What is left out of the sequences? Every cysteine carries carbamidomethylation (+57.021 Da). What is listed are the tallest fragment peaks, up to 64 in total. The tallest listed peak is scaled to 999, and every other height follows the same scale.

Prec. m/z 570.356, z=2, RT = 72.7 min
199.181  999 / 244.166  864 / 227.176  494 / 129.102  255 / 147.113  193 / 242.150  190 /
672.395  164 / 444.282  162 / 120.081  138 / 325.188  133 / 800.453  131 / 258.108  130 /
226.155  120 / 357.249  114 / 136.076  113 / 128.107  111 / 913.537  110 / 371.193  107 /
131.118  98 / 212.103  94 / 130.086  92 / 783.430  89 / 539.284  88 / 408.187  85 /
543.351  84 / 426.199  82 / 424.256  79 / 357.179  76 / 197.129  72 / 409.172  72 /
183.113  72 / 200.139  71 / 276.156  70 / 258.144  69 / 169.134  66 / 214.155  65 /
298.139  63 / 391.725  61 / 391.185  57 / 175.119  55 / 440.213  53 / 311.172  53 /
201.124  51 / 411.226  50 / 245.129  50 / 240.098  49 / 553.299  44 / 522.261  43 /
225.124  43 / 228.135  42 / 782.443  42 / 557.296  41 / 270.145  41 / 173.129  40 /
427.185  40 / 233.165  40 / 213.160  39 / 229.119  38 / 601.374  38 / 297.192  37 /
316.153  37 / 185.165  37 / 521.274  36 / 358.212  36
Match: LLLQQ(deam)VSLPK [high, 99%]
Calculated monoisotopic mass: 1138.6962 Da
Neutral mass: 1138.697 Da
Assigned peaks:
129.10	y1-H2O
130.09	y1-NH3
147.11	y1
173.13	int SL-CO
183.11	int SL-H2O
199.18	a2
201.12	int SL
214.16	int LQ-CO
226.16	y2-H2O
227.18	b2
229.12	int Q(deam)V
242.15	int LQ
244.17	y2
258.11	int QQ(deam)
298.14	int Q(deam)VS-H2O
316.15	int Q(deam)VS
357.18	int QQ(deam)V
357.25	y3
371.19	int LQQ(deam)
391.73	y7-H2O++
444.28	y4
543.35	y5
672.40	y6
782.44	y7-H2O
783.43	y7-NH3
800.45	y7
913.54	y8

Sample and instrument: Proteolysis: trypsin. Note that the data were acquired on Q Exactive with HCD fragmentation.